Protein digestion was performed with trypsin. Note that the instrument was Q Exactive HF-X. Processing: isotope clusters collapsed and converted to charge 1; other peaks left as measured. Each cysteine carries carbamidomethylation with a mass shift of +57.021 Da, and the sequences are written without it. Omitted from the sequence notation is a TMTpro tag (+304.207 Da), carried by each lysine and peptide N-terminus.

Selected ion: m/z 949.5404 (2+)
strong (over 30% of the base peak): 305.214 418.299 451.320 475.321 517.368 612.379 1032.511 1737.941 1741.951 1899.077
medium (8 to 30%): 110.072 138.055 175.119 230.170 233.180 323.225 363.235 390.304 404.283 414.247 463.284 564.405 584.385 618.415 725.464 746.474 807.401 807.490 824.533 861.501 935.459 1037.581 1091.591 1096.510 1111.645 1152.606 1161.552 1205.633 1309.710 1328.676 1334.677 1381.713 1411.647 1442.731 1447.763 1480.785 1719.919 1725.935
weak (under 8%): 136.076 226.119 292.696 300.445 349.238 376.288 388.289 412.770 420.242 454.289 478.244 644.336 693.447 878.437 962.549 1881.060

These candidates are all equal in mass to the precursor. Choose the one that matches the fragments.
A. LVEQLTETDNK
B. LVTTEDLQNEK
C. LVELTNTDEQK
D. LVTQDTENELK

Option D.

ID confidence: very high
Annotated peaks:
- intact tag, 305.214
- a1+, 390.304
- b1+, 418.299
- y1+, 451.320
- b2+, 517.368
- y2+, 564.405
- b3+, 618.415
- y3+, 693.447
- b4+, 746.474
- y4+, 807.490
- b5+, 861.501
- b6+, 962.549
- y6+, 1037.581
- b7+, 1091.591
- y7+, 1152.606
- b8+, 1205.633
- b9+, 1334.677
- y9+, 1381.713
- b10+, 1447.763
- y10+, 1480.785